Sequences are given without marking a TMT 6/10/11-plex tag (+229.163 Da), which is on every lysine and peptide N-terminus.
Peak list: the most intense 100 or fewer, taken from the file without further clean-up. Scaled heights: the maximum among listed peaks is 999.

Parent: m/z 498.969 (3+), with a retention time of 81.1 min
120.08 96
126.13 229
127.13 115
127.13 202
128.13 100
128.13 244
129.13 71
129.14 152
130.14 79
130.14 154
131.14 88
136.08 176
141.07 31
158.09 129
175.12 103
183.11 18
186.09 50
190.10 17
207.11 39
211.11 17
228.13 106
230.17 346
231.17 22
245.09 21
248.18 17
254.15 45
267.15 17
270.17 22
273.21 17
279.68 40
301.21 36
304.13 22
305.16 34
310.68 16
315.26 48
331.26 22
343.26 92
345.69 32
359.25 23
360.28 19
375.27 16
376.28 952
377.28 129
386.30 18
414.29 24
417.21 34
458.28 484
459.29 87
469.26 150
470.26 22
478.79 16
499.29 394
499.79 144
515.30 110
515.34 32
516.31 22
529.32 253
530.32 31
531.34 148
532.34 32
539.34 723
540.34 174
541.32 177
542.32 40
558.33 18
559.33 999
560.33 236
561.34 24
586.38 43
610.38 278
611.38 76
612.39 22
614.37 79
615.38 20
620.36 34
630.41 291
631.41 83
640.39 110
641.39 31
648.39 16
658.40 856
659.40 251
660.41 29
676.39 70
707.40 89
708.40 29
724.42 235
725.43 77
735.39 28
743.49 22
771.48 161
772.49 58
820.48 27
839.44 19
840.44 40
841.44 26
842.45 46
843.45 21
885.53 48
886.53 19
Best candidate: LDTVINAYK, confident, 99%
Modifications: only the fixed ones
Chemical formula: C63[13C]8H117N13[15N]2O19
Backbone bonds with an ion: 8 of 8
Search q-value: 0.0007
Observed mass: 1493.885 Da
Stretches of unproven order: none
Ion assignments:
126.13 → reporter ion
127.13 → reporter ion
127.13 → reporter ion
128.13 → reporter ion
128.13 → reporter ion
129.13 → reporter ion
129.14 → reporter ion
130.14 → reporter ion
130.14 → reporter ion
131.14 → reporter ion
136.08 → imm(Y)
158.09 → int(NA-CO)
186.09 → int(NA)
228.13 → int(IN)
230.17 → intact tag
231.17 → intact tag+i
270.17 → y2(2+)
315.26 → a1
343.26 → b1
359.25 → y1-NH3
376.28 → y1
377.28 → y1+i
458.28 → b2
459.29 → b2+i
531.34 → a3
532.34 → a3+i
539.34 → y2
540.34 → y2+i
541.32 → b3-H2O
542.32 → b3-H2O+i
559.33 → b3
560.33 → b3+i
561.34 → b3+2i
610.38 → y3
611.38 → y3+i
630.41 → a4
631.41 → a4+i
640.39 → b4-H2O
641.39 → b4-H2O+i
658.40 → b4
659.40 → b4+i
660.41 → b4+2i
707.40 → y4-NH3
708.40 → y4-NH3+i
724.42 → y4
725.43 → y4+i
743.49 → a5
771.48 → b5
772.49 → b5+i
820.48 → y5-NH3
885.53 → b6
886.53 → b6+i

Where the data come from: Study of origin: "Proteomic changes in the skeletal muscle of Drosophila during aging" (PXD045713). Material from Drosophila melanogaster was analysed. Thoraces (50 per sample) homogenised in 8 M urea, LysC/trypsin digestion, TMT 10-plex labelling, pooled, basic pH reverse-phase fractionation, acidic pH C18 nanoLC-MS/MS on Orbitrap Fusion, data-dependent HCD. Digestion enzyme: trypsin. For these measurements the instrument was Orbitrap Fusion and fragmentation was done by HCD.